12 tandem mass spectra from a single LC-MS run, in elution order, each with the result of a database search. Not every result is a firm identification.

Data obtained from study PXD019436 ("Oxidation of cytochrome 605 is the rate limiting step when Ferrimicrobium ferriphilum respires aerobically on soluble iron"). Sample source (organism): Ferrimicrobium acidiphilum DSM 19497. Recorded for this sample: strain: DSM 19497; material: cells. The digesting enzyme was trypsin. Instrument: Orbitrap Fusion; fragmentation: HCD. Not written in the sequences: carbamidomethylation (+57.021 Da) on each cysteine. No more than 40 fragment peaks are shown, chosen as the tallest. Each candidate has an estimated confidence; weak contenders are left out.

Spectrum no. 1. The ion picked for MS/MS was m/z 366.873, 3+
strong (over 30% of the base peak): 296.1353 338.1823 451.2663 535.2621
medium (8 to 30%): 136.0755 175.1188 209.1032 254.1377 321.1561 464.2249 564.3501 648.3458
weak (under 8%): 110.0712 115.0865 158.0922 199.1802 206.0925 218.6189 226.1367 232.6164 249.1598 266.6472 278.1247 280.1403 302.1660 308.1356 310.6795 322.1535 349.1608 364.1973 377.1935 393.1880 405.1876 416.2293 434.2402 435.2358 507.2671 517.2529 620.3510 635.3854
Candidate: SAHAPALLYR
Reliability: 99%
Could also be: none found
Peaks accounted for: 451.2663 = y3+, 338.1823 = y2+, 535.2621 = b6+, 296.1353 = b3+, 175.1188 = y1+, 564.3501 = y4+, 321.1561 = y2-NH3+, 648.3458 = b7+, 464.2249 = b5+, 209.1032 = internal AH, 136.0755 = Y immonium, 110.0712 = H immonium, 278.1247 = b3-H2O+, 507.2671 = a6+, 377.1935 = internal AHAP, 232.6164 = b5++, 434.2402 = y3-NH3+, 226.1367 = y3++, 620.3510 = a7+, 158.0922 = y1-NH3+, 635.3854 = y5+, 517.2529 = b6-H2O+, 349.1608 = b4-H2O+, 280.1403 = internal AHA

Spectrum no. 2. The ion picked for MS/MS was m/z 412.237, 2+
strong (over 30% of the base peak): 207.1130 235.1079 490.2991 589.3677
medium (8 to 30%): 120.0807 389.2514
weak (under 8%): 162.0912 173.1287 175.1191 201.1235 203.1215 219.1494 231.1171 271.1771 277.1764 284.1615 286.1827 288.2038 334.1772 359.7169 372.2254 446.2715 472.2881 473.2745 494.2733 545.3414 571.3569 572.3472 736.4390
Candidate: SFVTTLR
Reliability: 99%
Could also be: none found
Peaks accounted for: 207.1130 = a2+, 589.3677 = y5+, 490.2991 = y4+, 235.1079 = b2+, 389.2514 = y3+, 120.0807 = F immonium, 175.1191 = y1+, 571.3569 = y5-H2O+, 271.1771 = y2-NH3+, 288.2038 = y2+, 572.3472 = y5-NH3+, 201.1235 = internal VT, 736.4390 = y6+, 334.1772 = b3+, 473.2745 = y4-NH3+, 173.1287 = internal VT-CO, 472.2881 = y4-H2O+, 372.2254 = y3-NH3+, 359.7169 = y6-H2O++, 286.1827 = y5-H2O++

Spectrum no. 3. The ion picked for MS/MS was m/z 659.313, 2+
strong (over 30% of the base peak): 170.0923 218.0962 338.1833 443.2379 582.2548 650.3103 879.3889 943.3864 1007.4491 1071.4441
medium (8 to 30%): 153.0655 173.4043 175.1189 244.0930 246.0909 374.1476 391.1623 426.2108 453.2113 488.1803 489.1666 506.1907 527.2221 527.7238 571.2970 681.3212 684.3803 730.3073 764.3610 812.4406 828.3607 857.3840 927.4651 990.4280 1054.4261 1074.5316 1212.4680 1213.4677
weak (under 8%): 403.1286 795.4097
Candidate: QDFDQLQPGNR
Reliability: 99%
Could also be: none found
Peaks accounted for: 443.2379 = y4+, 650.3103 = p-H2O++, 571.2970 = y5+, 684.3803 = y6+, 244.0930 = b2+, 927.4651 = y8+, 1074.5316 = y9+, 489.1666 = b4-NH3+, 812.4406 = y7+, 488.1803 = b4-H2O+, 506.1907 = b4+, 175.1189 = y1+, 426.2108 = y4-NH3+, 391.1623 = b3+, 730.3073 = b6-NH3+, 857.3840 = b7-H2O+, 795.4097 = y7-NH3+

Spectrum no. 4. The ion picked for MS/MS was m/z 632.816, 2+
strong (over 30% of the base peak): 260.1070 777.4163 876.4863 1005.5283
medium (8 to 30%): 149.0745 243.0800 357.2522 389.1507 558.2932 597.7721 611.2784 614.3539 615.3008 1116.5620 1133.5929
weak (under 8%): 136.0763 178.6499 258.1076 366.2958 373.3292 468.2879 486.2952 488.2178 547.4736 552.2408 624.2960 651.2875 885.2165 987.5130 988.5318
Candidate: MQEVYQEPIK
Reliability: 99%
Could also be: none found
Peaks accounted for: 1005.5283 = y8+, 777.4163 = y6+, 876.4863 = y7+, 260.1070 = b2+, 389.1507 = b3+, 558.2932 = y9-H2O++, 357.2522 = y3+, 614.3539 = y5+, 243.0800 = b2-NH3+, 1116.5620 = y9-NH3+, 1133.5929 = y9+, 488.2178 = b4+, 486.2952 = y4+, 987.5130 = y8-H2O+, 258.1076 = internal QE, 468.2879 = y4-H2O+, 651.2875 = b5+, 136.0763 = Y immonium

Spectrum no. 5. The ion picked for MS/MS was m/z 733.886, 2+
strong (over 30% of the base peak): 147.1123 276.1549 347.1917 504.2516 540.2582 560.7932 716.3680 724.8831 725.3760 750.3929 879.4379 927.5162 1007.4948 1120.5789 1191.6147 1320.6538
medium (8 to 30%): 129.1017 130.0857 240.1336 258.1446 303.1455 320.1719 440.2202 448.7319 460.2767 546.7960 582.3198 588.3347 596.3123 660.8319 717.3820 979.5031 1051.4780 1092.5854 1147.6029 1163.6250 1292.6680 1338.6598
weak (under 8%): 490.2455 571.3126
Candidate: YRGYPIEQLAEK
Reliability: 99%
Could also be: none found
Peaks accounted for: 1320.6538 = b11+, 1191.6147 = b10+, 1007.4948 = b8+, 1120.5789 = b9+, 879.4379 = b7+, 504.2516 = b8++, 347.1917 = y3+, 725.3760 = p-NH3++, 927.5162 = y8+, 147.1123 = y1+, 276.1549 = y2+, 560.7932 = b9++, 540.2582 = b4+, 750.3929 = b6+, 724.8831 = p-H2O++, 1147.6029 = y10+, 258.1446 = y2-H2O+, 596.3123 = b10++, 460.2767 = y4+, 1092.5854 = a9+, 588.3347 = y5+, 129.1017 = y1-H2O+, 1163.6250 = a10+, 717.3820 = y6+, 1292.6680 = a11+, 303.1455 = b2-NH3+, 320.1719 = b2+, 130.0857 = y1-NH3+, 440.2202 = b7++, 979.5031 = a8+, 660.8319 = b11++, 571.3126 = y5-NH3+

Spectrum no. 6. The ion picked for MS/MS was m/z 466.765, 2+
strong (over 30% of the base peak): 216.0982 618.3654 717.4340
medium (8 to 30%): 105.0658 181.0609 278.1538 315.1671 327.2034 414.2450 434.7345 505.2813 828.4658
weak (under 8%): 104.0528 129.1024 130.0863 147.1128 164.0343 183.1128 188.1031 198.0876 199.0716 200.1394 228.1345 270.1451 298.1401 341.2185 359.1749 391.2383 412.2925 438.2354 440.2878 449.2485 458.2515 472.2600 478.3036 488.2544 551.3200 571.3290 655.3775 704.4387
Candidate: SQVLNLMK
Reliability: 99%
Could also be: none found
Peaks accounted for: 717.4340 = y6+, 216.0982 = b2+, 618.3654 = y5+, 828.4658 = y7-NH3+, 505.2813 = y4+, 327.2034 = internal VLN, 278.1538 = y2+, 315.1671 = b3+, 147.1128 = y1+, 199.0716 = b2-NH3+, 440.2878 = internal VLNL, 391.2383 = y3+, 458.2515 = p-NH3++, 228.1345 = internal QV, 341.2185 = internal QVL, 188.1031 = a2+, 200.1394 = internal QV-CO, 198.0876 = b2-H2O+, 129.1024 = y1-H2O+, 130.0863 = y1-NH3+, 488.2544 = y4-NH3+, 298.1401 = b3-NH3+, 104.0528 = M immonium, 359.1749 = internal NLM, 472.2600 = internal LNLM, 655.3775 = b6+

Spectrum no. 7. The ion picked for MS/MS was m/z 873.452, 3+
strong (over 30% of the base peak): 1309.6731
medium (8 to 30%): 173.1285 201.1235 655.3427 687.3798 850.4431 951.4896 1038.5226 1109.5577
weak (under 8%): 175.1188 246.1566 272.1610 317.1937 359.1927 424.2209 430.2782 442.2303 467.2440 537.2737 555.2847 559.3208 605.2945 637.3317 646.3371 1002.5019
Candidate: GPGGASIYAIPDLPRDQISTEGYLK
Reliability: 60%
Could also be: none found
Peaks accounted for: 1309.6731 = b14+, 173.1285 = internal SI-CO, 201.1235 = internal SI, 655.3427 = y11++, 272.1610 = internal ASI, 646.3371 = y11-H2O++

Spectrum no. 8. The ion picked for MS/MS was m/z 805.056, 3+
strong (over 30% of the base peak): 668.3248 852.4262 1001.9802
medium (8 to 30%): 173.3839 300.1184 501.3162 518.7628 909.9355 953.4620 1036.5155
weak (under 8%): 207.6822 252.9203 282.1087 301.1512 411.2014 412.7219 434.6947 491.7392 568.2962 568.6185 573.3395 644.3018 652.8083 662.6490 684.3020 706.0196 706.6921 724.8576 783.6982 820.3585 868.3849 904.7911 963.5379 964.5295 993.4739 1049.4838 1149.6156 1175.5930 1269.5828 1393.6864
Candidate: [-17.0265]-QWIPSDPSAQNAVPDAHDPTKR
Reliability: 90%
Could also be: none found
Peaks accounted for: 668.3248 = y19+++, 1001.9802 = y19++, 852.4262 = y16++, 1036.5155 = y9+, 300.1184 = internal PSD, 518.7628 = y9++, 909.9355 = y17++, 953.4620 = y18++, 501.3162 = y4+, 706.0196 = y20+++, 993.4739 = y19-NH3++, 282.1087 = internal PSD-H2O, 411.2014 = b3+, 724.8576 = y13++, 412.7219 = y7++, 568.2962 = y10++

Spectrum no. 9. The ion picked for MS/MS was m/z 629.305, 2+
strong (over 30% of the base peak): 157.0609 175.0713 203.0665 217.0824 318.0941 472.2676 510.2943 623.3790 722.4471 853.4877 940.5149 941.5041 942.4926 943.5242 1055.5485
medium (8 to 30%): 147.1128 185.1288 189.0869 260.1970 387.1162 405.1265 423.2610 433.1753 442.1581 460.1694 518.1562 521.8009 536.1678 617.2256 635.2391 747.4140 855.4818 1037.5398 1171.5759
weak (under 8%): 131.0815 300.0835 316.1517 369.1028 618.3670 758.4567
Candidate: SDDSMVISYLK
Reliability: 99%
Could also be: none found
Peaks accounted for: 722.4471 = y6+, 623.3790 = y5+, 1055.5485 = y9+, 203.0665 = b2+, 510.2943 = y4+, 940.5149 = y8+, 853.4877 = y7+, 318.0941 = b3+, 175.0713 = a2+, 405.1265 = b4+, 387.1162 = b4-H2O+, 423.2610 = y3+, 260.1970 = y2+, 518.1562 = b5-H2O+, 147.1128 = y1+, 536.1678 = b5+, 635.2391 = b6+, 617.2256 = b6-H2O+, 433.1753 = internal DSMV, 1037.5398 = y9-H2O+, 300.0835 = b3-H2O+

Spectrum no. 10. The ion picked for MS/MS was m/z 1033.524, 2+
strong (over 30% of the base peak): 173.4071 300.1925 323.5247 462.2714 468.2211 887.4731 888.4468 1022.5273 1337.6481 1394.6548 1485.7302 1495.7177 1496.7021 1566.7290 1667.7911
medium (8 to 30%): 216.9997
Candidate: SVLVTATGGEEGEFLNPAFK
Reliability: 90%
Could also be: none found
Peaks accounted for: 1394.6548 = y13+, 462.2714 = y4+, 1566.7290 = y15+, 1495.7177 = y14+, 300.1925 = b3+, 1337.6481 = y12+, 1022.5273 = y9+, 1667.7911 = y16+

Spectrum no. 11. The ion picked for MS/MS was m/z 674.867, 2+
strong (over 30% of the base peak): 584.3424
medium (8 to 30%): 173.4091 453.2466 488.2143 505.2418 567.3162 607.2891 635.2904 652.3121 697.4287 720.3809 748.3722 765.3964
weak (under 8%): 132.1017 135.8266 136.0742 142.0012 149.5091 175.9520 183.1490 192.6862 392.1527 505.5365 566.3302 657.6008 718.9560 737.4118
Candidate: GYGNIFLPIGGQL
Reliability: 90%
Could also be: none found
Peaks accounted for: 584.3424 = y6+, 697.4287 = y7+, 748.3722 = b7-NH3+, 505.2418 = b5+, 567.3162 = y6-NH3+, 765.3964 = b7+, 635.2904 = b6-NH3+, 453.2466 = internal PIGGQ, 488.2143 = b5-NH3+, 652.3121 = b6+, 132.1017 = y1+, 136.0742 = Y immonium

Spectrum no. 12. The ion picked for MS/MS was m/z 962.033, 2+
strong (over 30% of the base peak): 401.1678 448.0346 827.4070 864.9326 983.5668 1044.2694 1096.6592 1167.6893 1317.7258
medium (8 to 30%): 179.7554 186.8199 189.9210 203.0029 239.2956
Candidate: SPSEIELALGFSHPVIVK
Reliability: 60%
Could also be: none found
Peaks accounted for: 983.5668 = y9+, 1167.6893 = y11+, 827.4070 = b8+, 1096.6592 = y10+, 401.1678 = b4+